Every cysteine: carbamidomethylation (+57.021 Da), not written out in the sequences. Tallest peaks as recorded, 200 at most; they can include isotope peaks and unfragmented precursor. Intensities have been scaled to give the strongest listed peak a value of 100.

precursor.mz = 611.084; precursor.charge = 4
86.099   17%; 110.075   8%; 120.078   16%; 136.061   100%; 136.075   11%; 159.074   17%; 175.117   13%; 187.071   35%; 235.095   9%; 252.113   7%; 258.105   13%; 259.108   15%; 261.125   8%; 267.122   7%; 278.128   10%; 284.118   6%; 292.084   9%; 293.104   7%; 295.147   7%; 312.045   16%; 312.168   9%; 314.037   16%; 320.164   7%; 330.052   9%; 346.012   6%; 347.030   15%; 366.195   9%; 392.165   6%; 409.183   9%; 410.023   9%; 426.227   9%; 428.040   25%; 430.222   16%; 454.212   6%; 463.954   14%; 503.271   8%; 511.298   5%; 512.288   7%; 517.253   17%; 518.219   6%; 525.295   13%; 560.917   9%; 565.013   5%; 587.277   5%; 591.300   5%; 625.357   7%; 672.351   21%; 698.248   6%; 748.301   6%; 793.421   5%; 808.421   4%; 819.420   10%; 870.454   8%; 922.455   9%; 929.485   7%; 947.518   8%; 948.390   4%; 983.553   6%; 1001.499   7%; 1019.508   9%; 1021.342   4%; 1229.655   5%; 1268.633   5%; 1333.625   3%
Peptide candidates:
- NKPATLSTGLVIQVPEYLSPGEK | 0.90
Modified residues: none
Calculated mass: 2440.3213 Da
Explained intensity: 17%
Bonds covered: 9 of 22
Source protein: Elongation factor P-like protein (yeiP, P0A6P0)
Taxon: Escherichia coli
Residues whose order the peaks leave open: N1-T5, S7-G9, V11-V14, Y17-L18, P20-K23
Peak identities: Imm-L/I at 86.099 | Imm-Y at 136.075 | y4 at 430.222 | b5 at 512.288 | y5 at 517.253 | b6 at 625.357 | y7 at 793.421 | b9 at 870.454 | y8 at 922.455 | b10 at 983.553 | y9-H2O at 1001.499 | y9 at 1019.508

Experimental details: The sample under study is from Escherichia coli. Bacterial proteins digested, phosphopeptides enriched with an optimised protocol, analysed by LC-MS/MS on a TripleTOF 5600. Sample conditions: extract: phosphopeptide enrichment. The digesting enzyme was trypsin. The data come from TripleTOF 5600.